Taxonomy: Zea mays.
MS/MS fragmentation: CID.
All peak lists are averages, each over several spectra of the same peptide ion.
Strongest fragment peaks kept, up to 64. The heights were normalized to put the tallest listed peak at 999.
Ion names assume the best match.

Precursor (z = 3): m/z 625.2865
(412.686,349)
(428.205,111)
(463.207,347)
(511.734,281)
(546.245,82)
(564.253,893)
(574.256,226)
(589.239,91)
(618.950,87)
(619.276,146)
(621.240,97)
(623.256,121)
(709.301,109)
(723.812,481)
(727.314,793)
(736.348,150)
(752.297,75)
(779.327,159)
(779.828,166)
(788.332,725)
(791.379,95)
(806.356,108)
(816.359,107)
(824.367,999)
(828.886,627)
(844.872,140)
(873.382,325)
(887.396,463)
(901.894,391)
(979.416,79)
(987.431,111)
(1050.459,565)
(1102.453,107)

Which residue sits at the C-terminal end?
Lysine, written K.

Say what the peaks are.
463.207 [y5] | 564.253 [y6] | 727.314 [y7] | 824.367 [y8] | 412.686 [y8++] | 987.431 [y9] | 1102.453 [y10] | 723.812 [y13++] | 788.332 [y14++] | 844.872 [y15++] | 873.382 [y16++] | 901.894 [y17++] | 428.205 [b5] | 887.396 [b9] | 1050.459 [b10] | 574.256 [b11++] | 546.245 [y6-H2O] | 709.301 [y7-H2O] | 806.356 [y8-H2O] | 779.327 [y14-H2O++] | 619.276 [p-H2O+++] | 621.240 [internal PYTGSD] | 779.828 [y14-H2O++ isotope]

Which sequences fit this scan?
AGGLESEKDYPYTGSDGK
Certainty: 99%

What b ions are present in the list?
b5, b9, b10 and b11.

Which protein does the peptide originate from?
Cysteine proteinase 1 (CCP1, Q10716), residues 223 to 240.

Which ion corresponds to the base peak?
m/z 824.367 corresponds to y8, i.e. the last 8 residues (PYTGSDGK), charge 1+.